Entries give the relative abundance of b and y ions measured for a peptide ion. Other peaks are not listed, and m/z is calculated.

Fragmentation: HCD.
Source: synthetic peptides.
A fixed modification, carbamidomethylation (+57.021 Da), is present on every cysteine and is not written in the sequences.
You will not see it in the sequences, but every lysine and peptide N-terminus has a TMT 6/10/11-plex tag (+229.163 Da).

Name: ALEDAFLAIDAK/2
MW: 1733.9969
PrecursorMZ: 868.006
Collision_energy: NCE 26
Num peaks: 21
301.207 150 b1
376.276 150 y1
414.291 160 b2
447.313 999 y2
543.334 170 b3
562.340 260 y3
658.361 569 b4
675.424 180 y4
729.398 190 b5
746.461 280 y5
876.466 210 b6
989.551 260 b7
1006.613 130 y7
1060.588 210 b8
1077.651 390 y8
1173.672 150 b9
1192.677 130 y9
1288.699 529 b10
1321.720 100 y10
1359.736 50 b11
1434.804 60 y11

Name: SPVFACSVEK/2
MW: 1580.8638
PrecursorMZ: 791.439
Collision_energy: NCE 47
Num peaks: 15
317.202 999 b1
376.276 569 y1
414.255 90 b2
505.318 260 y2
513.323 410 b3
604.387 110 y3
660.392 240 b4
691.419 110 y4
731.429 90 b5
851.449 60 y5
891.460 40 b6
922.487 40 y6
978.492 20 b7
1069.555 20 y7
1265.676 10 y9

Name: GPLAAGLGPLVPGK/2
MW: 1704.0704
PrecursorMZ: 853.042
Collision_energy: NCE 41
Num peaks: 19
287.192 210 b1
376.276 210 y1
384.244 60 b2
433.297 70 y2
497.328 280 b3
530.350 999 y3
568.366 370 b4
569.363 50 y10++
629.418 90 y4
639.403 200 b5
696.424 330 b6
809.508 140 b7
839.555 30 y6
866.530 250 b8
896.577 30 y7
963.582 20 b9
1066.682 10 y9
1076.667 80 b10
1175.735 30 b11

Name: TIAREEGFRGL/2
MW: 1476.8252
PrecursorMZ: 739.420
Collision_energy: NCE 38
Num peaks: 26
132.102 33 y1
189.123 111 y2
331.218 466 b1
345.224 144 y3
400.745 22 b5++
444.302 266 b2
465.266 166 b6++
482.254 33 y8++
492.293 44 y4
515.339 200 b3
517.773 67 y9++
549.314 855 y5
567.311 78 b8++
574.315 155 y10++
645.362 999 b9++
671.440 178 b4
673.873 599 b10++
678.357 488 y6
800.483 222 b5
807.400 244 y7
929.525 311 b6
963.501 33 y8
986.547 55 b7
1034.538 55 y9
1133.615 78 b8
1147.622 55 y10